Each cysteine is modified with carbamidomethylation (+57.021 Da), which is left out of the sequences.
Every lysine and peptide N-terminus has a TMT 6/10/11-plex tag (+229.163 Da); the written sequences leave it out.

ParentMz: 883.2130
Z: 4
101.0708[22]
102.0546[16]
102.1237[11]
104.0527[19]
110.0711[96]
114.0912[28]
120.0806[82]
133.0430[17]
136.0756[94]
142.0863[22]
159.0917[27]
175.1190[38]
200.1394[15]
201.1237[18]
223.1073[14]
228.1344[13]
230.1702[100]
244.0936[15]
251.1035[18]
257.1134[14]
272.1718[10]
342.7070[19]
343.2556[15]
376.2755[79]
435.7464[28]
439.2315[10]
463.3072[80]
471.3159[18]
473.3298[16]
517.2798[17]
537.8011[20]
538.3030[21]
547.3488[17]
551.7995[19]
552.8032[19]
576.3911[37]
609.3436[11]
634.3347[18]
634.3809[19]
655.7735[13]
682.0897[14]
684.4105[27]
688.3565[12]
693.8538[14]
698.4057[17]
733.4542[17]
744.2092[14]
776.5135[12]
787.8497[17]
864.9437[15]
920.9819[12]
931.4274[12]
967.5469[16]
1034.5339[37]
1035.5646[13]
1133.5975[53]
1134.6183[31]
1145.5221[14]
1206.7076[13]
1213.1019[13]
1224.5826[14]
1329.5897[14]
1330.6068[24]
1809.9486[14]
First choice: LQYVEDGVYSMQVASASHTESLESLLSK
Match confidence: 0.90
Not ruled out: none
Mods: only the fixed ones
Molecular formula: C149[13C]8H251N35[15N]2O52S
Calculated monoisotopic mass: 3528.8064 Da
Intensity explained: 46%
Cleavages seen: 11 of 27
Species: Rattus norvegicus
Measured neutral mass: 3528.823 Da
Residues the ladder does not order: E5-G7, Y9-E20, S21-E23, S24-L25
Fragment annotation: 376.2755 y1, 463.3072 y2, 576.3911 y3, 776.5135 y5, 343.2556 b1, 471.3159 b2, 634.3809 b3, 733.4542 b4, 1034.5339 b7, 1133.5975 b8, 1213.1019 b20^2+, 609.3436 y9-17^2+, 101.0708 imm Q, 102.0546 imm E, 104.0527 imm M, 110.0711 imm H, 136.0756 imm Y, 230.1702 whole tag

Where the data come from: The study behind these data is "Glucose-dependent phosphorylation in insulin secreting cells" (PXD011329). Species sampled: Rattus norvegicus. Experimental condition: strain: INS-1E; material: cell lysate; medium: Krebs-Ringer bicarbonate HEPES buffer; extract: TiO2 phosphopeptide-enriched; multiplexed conditions: high glucose 16.7 mM and low glucose 2.5 mM at 5, 30 and 60 min. Proteins were proteolysed with trypsin. Instrument used: LTQ Orbitrap Elite.